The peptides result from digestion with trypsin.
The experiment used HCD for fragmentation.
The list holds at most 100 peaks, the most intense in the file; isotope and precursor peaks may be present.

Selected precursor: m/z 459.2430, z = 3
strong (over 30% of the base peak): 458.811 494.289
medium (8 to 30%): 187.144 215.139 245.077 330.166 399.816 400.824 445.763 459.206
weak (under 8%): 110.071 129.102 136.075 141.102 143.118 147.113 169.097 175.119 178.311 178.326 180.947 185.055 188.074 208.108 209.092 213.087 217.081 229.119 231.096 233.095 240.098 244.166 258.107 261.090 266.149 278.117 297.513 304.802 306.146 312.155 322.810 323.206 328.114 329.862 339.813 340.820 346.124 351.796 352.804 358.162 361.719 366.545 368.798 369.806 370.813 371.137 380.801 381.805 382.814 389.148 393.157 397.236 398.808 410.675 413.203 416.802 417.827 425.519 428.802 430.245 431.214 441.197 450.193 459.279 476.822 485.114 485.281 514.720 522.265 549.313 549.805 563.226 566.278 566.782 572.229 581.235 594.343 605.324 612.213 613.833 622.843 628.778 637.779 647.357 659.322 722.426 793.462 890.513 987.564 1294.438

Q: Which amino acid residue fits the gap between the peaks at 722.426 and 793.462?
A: Gap of 71.036 observed, consistent with residue mass 71.037 for alanine (A).

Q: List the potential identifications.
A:
1. MEQPPAPGRAPPK, firm

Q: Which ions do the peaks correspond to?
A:
| m/z | ion |
|---|---|
| 494.289 | y10++ |
| 445.763 | y9++ |
| 722.426 | y7 |
| 890.513 | y9 |
| 549.805 | y11-NH3++ |
| 261.090 | b2 |
| 361.719 | y7++ |
| 233.095 | a2 |
| 389.148 | b3 |
| 793.462 | y8 |
| 397.236 | y8++ |
| 244.166 | y2 |
| 987.564 | y10 |
| 266.149 | internal PPA |
| 622.843 | y12++ |
| 129.102 | y1-H2O |
| 329.862 | y10+++ |
| 613.833 | y12-H2O++ |
| 147.113 | y1 |
| 371.137 | b3-H2O |
| 323.206 | y3-H2O |